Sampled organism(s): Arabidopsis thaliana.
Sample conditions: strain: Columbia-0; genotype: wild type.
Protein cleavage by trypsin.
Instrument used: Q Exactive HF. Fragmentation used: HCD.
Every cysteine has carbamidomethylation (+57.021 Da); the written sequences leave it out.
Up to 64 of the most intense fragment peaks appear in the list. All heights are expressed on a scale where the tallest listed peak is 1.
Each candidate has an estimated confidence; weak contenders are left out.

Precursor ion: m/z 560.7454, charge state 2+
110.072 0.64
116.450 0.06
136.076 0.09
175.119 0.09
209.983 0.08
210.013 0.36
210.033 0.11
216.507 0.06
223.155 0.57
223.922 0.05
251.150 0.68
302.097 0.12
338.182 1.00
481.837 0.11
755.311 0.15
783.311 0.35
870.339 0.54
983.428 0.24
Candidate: HLDCAADYR (0.99)
Modified residues: only the fixed ones
Theoretical neutral mass: 1119.4767 Da
Mass error: -0.4 ppm
Share of listed intensity explained: 82%
Bond coverage: 5 of 8
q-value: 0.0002
Measured neutral mass: 1119.476 Da
Residues the ladder does not order: C4-D7
Assigned peaks: 110.072 [Imm-H]; 136.076 [Imm-Y]; 175.119 [y_1]; 223.155 [a_2]; 251.150 [b_2]; 338.182 [y_2]; 755.311 [y_6]; 783.311 [b_7]; 870.339 [y_7]; 983.428 [y_8]